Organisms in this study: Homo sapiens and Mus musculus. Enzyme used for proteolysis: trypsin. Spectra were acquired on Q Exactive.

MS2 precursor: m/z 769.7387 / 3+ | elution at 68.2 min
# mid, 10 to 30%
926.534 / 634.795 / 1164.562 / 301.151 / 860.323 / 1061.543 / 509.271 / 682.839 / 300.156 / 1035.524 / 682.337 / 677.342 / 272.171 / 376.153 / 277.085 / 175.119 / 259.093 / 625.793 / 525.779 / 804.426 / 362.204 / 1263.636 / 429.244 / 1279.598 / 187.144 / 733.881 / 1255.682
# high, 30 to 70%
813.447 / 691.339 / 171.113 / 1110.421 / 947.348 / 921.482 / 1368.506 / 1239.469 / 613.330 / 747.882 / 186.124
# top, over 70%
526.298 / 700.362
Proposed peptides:
#1 GKDLGTQNHTSELILSSPPGQK	99%
Elemental formula: C98H163N29O35; Cleavages seen: 11 of 21; Protein's organism: Homo sapiens; Measured neutral mass: 2306.194 Da; Order not shown by the fragments: G1-K2, L4-Q7, N8-T10, S11-E12, P19-K22
Assignments:
- int. LG, 171.113
- b2, 186.124
- b3, 301.151
- y4, 429.244
- y5-NH3, 509.271
- y5, 526.298
- y6, 613.330
- b12-H2O^2+, 625.793
- b12^2+, 634.795
- b13-H2O^2+, 682.337
- b13-H2O^2+ 13C, 682.839
- b13^2+, 691.339
- b7, 700.362
- b14^2+, 747.882
- b15^2+, 804.426
- y8, 813.447
- y9, 926.534
- y20^2+, 1061.543
- y12, 1255.682
Further peaks fit a co-eluting peptide: M(+15.99)EVENPNYALTSR (2+), giving y1 175.119, b2 277.085, b3 376.153, y8 921.482, y9 1035.524, y10 1164.562, y11 1263.636